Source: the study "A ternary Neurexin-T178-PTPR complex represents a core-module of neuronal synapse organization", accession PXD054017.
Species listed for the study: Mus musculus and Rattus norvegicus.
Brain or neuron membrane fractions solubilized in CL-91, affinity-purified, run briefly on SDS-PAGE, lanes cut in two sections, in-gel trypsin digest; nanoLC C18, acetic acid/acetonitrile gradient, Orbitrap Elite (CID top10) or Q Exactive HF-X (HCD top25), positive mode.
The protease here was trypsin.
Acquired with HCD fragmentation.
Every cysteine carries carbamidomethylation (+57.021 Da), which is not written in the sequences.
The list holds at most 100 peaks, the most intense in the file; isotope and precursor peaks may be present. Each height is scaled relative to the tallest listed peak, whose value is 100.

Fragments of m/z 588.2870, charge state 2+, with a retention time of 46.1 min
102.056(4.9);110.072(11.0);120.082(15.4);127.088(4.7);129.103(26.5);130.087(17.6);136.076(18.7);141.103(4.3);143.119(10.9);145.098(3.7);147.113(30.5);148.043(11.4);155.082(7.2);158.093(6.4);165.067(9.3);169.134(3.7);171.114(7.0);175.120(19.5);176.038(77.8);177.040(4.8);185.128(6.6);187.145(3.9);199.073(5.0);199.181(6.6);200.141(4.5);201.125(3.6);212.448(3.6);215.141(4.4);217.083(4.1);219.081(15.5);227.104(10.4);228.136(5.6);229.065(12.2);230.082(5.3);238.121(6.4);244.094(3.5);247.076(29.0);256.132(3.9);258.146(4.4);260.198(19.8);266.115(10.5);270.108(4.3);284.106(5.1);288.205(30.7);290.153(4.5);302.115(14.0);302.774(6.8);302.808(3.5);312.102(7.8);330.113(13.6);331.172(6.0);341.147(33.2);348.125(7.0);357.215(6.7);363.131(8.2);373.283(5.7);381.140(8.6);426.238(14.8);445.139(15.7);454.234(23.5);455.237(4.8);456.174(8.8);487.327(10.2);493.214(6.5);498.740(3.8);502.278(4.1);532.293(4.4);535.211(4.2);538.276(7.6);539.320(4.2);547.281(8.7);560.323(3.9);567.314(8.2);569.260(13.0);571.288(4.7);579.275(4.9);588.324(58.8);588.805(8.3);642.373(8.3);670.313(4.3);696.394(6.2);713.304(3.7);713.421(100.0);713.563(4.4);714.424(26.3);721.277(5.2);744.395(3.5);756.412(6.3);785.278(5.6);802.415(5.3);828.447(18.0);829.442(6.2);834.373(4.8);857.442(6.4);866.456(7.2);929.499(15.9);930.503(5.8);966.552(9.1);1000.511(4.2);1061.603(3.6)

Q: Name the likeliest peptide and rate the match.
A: [+27.9949]-M[+15.9949]ATDPENIIK [0.90]

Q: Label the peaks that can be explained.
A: imm E (102.06); y1-H2O (129.10); y1-NH3 (130.09); y1 (147.11); a1 (148.04); b1 (176.04); b1 iso1 (177.04); internal TD-H2O (199.07); internal NI-CO (200.14); internal TD (217.08); a2 (219.08); internal PE (227.10); internal NI (228.14); b2-H2O (229.07); internal EN (244.09); b2 (247.08); y2 (260.20); b3-H2O (330.11); internal PEN (341.15); b3 (348.13); y6++ (357.22); y3 (373.28); b4-H2O (445.14); internal PENI (454.23); internal PENI iso1 (455.24); internal DPEN (456.17); y4 (487.33); internal PENII (567.31); y6-NH3 (696.39); y6 (713.42); y6 iso1 (714.42); b7-H2O (785.28); y7 (828.45); y8 (929.50); y8 iso1 (930.50)

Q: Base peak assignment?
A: You are looking at y6 at m/z 713.421, which corresponds to the last 6 residues (PENIIK), charge 1+.

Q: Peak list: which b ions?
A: b1, b2 and b3.

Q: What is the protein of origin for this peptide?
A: Synaptophysin (Syp, Q62277, Mus musculus), residues 170 to 179; it is shared, with other genes numbering 1.